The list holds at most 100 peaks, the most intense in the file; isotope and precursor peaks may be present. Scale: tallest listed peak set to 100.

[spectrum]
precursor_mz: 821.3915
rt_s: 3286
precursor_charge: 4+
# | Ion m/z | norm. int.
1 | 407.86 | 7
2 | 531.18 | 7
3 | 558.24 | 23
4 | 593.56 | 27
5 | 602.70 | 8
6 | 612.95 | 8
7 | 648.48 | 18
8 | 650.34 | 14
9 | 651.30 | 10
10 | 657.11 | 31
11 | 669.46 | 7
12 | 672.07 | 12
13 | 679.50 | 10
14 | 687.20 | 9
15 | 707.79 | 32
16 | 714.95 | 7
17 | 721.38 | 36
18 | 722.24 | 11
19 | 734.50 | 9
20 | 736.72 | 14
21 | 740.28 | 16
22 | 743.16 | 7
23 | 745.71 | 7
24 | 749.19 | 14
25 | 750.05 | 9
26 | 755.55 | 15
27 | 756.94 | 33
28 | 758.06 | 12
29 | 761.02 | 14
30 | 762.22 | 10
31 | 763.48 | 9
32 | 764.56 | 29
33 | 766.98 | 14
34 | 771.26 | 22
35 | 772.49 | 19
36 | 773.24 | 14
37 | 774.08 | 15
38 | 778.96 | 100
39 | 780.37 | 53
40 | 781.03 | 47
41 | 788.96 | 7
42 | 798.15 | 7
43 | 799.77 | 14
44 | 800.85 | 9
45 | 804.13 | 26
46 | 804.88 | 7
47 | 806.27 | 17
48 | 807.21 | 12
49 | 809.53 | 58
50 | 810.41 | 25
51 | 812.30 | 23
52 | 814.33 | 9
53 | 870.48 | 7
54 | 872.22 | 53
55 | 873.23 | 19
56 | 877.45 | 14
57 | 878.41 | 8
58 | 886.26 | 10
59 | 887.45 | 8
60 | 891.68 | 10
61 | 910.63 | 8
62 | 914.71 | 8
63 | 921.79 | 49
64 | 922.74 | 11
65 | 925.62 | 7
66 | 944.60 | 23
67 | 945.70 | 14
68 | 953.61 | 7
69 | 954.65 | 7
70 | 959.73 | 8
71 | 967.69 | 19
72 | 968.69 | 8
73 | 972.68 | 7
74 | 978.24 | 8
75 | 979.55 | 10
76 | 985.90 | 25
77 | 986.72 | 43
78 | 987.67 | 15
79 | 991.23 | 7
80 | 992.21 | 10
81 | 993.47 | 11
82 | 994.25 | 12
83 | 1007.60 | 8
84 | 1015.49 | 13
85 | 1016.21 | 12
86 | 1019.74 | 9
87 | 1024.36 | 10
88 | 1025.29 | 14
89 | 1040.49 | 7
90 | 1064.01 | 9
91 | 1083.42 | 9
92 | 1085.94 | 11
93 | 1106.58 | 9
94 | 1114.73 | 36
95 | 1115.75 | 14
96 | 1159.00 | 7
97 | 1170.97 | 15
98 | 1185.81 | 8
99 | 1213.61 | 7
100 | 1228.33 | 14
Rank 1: FAHNPYVDPDGVEVTEVDIAPFN(deam)THEQIK, probability 85%; or FAHNPYVDPDGVEVTEVDIAPFNTHEQ(deam)IK, probability 5%
The peaks do not settle the modification site.
Modifications: deamidation on N23
Chemical formula: C148H216N36O49
Theoretical neutral mass: 3281.5517 Da
Mass error: -4.5 ppm
Protein: Uncharacterized protein (Tb10.70.7650, Q38CI0)
Residues: 216-244
Species: Trypanosoma brucei
Measured neutral mass: 3281.537 Da
Residues whose order the peaks leave open: F1-D8, P9-D10, T15-E16, V17-A20, P21-F22, T24-K29
Fragment ions for the leading candidate:
657.11 b12²⁺
721.38 b13²⁺
755.55 y6
756.94 y13²⁺
780.37 y21³⁺
870.48 y7
872.22 y15²⁺
921.79 y16²⁺
985.90 y17²⁺
1064.01 y19²⁺
1114.73 y9
1115.75 y9 iso1
1213.61 b11

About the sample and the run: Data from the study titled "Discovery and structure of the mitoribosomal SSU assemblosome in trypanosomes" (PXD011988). Sampled organism(s): Trypanosoma brucei brucei TREU927. Conditions of this sample: strain: TREU927; material: affinity-purified mitoribosomal small subunit assembly intermediate. Peptides were generated by digestion with trypsin. Recorded on LTQ Orbitrap Elite. Fragment tolerance: 0.5 m/z.